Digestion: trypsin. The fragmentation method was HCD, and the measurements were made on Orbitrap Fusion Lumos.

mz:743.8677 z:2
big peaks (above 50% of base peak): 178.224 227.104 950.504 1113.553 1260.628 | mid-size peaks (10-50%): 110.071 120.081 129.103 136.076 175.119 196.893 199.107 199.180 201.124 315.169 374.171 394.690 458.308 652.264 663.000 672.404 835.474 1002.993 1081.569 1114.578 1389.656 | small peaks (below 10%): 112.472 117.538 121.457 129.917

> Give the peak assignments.
y1 +R 175.119, y4 +ALV 458.308, y6 +DV 672.404, y7 +Y 835.474, y8 +D 950.504, y9 +Y 1113.553, y10 +F 1260.628, y11 +E 1389.656, b2 +PE 227.104, b3 +F 374.171, b5 +YD 652.264, a2 199.107, immonium F 120.081, immonium Y 136.076

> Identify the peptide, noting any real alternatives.
1. PEFYDYDVALVR	0.99

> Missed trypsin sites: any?
Zero.